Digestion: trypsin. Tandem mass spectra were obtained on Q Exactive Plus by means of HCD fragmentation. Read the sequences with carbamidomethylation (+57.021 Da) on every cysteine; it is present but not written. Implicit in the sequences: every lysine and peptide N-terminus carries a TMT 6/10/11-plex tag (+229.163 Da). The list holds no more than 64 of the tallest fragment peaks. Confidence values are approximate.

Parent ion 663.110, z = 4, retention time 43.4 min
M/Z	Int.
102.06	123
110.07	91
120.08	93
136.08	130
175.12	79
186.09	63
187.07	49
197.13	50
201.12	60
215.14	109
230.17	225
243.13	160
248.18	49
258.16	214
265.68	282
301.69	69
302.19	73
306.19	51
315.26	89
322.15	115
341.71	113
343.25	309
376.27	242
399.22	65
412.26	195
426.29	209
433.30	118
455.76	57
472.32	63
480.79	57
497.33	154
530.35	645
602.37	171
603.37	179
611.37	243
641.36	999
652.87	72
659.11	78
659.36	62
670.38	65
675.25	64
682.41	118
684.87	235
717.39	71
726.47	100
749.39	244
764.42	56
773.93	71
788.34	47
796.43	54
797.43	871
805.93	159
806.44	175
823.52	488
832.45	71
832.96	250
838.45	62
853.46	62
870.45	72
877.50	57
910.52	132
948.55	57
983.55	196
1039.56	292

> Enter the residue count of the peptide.
20 residues.

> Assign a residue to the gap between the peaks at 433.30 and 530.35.
The distance between the peaks is 97.05, which fits the residue mass of proline (P), 97.05.

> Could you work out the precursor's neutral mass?
M = (m/z − 1.00728) × 4 = 2648.411 Da.

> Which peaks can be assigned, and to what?
y1+: 376.27
y2+: 433.30
y3+: 530.35
y3++: 265.68
y5+: 726.47
y6+: 823.52
y6++: 412.26
y7++: 480.79
y10++: 684.87
y11++: 749.39
y12++: 805.93
y13++: 870.45
b2+: 426.29
b3+: 497.33
b4+: 611.37
b5+: 682.41
b6+: 797.43
b7+: 910.52
b8+: 1039.56
y10-CH4SO++: 652.87
y11-CH4SO++: 717.39
y12-CH4SO++: 773.93
y13-CH4SO++: 838.45
AN internal: 186.09
AD internal: 187.07
PV internal: 197.13
LE-CO internal: 215.14
LE internal: 243.13
E immonium: 102.06
H immonium: 110.07
F immonium: 120.08
tag ion: 230.17
y12++ M+1: 806.44

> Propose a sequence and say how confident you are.
  PVANADLEIEFM[Oxidation]NHPPVPGK 99%

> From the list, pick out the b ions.
b2, b3, b4, b5, b6, b7 and b8.

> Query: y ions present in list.
y1, y2, y3, y5, y6, y7, y10, y11, y12 and y13.

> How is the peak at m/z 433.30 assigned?
The peak at m/z 433.30 is y2+: the last 2 residues (GK), charge 1+.

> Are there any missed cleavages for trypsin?
No missed sites.